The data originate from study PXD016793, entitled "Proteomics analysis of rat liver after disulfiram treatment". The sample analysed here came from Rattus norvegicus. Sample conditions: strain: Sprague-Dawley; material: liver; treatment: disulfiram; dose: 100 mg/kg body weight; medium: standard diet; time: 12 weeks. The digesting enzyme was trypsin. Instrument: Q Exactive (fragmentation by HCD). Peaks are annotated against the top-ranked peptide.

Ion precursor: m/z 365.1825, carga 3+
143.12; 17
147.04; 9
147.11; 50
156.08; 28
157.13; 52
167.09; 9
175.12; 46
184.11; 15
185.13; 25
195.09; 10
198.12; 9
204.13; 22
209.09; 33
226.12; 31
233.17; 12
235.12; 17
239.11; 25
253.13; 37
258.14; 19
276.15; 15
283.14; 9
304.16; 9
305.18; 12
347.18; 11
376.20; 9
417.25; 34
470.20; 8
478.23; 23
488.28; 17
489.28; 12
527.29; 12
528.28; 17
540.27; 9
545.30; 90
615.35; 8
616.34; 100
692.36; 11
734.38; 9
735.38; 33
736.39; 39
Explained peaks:
  147.11 y1+ +K
  276.15 y2+ +E
  478.23 y4+ +AM
  692.36 y6+ +TI
  258.14 y2-H2O+
Leading candidate: YTHTIAMEK
Confidence: 90%
Not ruled out: none found
Modifications: none
Monoisotopic mass: 1092.5274 Da
Error: -1.6 ppm
Bonds covered: 4 of 8
Protein: Polyribonucleotide nucleotidyltransferase 1, mitochondrial (Pnpt1, G3V6G7)
Residues: 286-294
Species: Rattus norvegicus
Observed mass: 1092.526 Da